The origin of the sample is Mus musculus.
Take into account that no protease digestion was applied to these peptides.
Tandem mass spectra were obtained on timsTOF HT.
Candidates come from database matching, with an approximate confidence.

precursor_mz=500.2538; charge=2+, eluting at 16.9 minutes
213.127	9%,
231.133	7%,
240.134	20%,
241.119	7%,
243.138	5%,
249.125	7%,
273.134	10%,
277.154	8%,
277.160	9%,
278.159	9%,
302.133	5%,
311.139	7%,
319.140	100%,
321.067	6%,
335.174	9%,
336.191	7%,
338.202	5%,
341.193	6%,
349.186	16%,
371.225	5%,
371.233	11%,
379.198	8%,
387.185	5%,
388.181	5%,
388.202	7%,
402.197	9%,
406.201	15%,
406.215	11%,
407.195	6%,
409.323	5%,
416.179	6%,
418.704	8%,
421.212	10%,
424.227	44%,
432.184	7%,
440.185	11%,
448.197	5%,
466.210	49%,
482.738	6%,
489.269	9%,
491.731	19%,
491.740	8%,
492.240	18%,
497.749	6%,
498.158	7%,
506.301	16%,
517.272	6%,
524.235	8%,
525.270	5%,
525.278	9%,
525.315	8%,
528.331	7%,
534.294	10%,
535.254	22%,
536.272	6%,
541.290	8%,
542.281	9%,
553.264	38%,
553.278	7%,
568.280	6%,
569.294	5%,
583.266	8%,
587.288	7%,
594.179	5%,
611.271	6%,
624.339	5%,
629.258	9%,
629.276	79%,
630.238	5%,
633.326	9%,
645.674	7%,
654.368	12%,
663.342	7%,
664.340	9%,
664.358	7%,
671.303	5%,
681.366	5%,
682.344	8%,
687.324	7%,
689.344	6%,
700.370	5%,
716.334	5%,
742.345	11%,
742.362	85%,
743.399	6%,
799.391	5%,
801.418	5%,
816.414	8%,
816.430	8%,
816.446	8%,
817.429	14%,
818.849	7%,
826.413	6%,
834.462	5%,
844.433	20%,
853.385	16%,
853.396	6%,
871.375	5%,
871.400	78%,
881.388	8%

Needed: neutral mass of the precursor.
The neutral mass is 998.493 Da, from (m/z − 1.00728) × 2.

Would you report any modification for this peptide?
None to report.

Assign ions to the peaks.
y2 319.140
y3 466.210
y4 629.276
y5 742.362
y6 871.400
b3 371.233
b4 534.294
b5 681.366
b5^2 341.193
b6 844.433
y3-H2O 448.197
y6-H2O 853.385
b2-H2O 240.134
b2-NH3 241.119
b4-NH3 517.272
b5-H2O 663.342
b5-NH3 664.340
b6-H2O 826.413
a4 506.301
a6 816.430
p-NH3^2 491.740
int EL 243.138
int LY 277.154
int YF 311.139
int ELY 406.201
int LYF 424.227
int LYFY 587.288

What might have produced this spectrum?
KELYFYH (prob. 0.90)

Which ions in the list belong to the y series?
y2, y3, y4, y5 and y6.